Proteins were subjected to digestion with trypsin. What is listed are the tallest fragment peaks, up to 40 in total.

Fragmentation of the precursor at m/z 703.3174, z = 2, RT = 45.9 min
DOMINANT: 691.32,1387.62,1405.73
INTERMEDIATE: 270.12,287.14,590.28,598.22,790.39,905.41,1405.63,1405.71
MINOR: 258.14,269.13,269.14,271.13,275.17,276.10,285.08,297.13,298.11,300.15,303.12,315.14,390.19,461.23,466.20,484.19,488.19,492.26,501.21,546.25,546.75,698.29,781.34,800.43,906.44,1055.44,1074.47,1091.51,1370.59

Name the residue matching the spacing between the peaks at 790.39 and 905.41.
Subtraction gives 115.02, which matches the residue mass of aspartate (D) (115.03).

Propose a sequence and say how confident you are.
- QWWDVTEADQK (prob. 0.99)

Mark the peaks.
258.14 [y2-NH3]; 275.17 [y2]; 287.14 [a2]; 297.13 [b2-H2O]; 298.11 [b2-NH3]; 390.19 [y3]; 461.23 [y4]; 484.19 [b3-NH3]; 501.21 [b3]; 546.25 [y9++]; 590.28 [y5]; 691.32 [y6]; 698.29 [b5-NH3]; 790.39 [y7]; 905.41 [y8]; 1074.47 [y9-NH3]; 1091.51 [y9]; 1405.63 [precursor]

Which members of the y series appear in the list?
y2, y3, y4, y5, y6, y7, y8 and y9.

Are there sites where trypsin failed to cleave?
Count: 0.